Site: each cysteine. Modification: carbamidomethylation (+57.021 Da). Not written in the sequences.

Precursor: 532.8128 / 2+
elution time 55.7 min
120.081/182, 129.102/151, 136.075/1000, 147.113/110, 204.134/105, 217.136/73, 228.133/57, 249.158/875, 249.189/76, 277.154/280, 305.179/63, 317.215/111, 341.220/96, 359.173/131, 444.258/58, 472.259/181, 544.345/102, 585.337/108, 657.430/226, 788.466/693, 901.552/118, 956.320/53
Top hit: YLMLNLLGK
Est. probability: 0.99
PTMs: none
Chemical formula: C50H85N11O12S
Calculated monoisotopic mass: 1063.6100 Da
Precursor error: +1.0 ppm
Bonds covered: 7 of 8
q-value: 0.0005
From protein: Serine/threonine-protein kinase tousled-like 1 (tlk-1, P34314)
Position in protein: 651-659
Species: Caenorhabditis elegans
Precursor neutral mass: 1063.611 Da
Fragment ions:
  129.102 y1-H2O+
  136.075 imm Y
  147.113 y1+
  204.134 y2+
  228.133 internal-LN
  249.158 a2+
  277.154 b2+
  317.215 y3+
  341.220 internal-LNL
  359.173 internal-MLN
  472.259 internal-LMLN
  544.345 y5+
  657.430 y6+
  788.466 y7+
  901.552 y8+

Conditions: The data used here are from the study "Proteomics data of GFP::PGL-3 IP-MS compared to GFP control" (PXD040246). The material is from Caenorhabditis elegans. Conditions of this sample: material: embryos; treatment: heat stress (26 °C); extract: GFP-Trap immunoprecipitation. Protease: trypsin. MS instrument: Orbitrap Exploris 480 | fragmentation: HCD.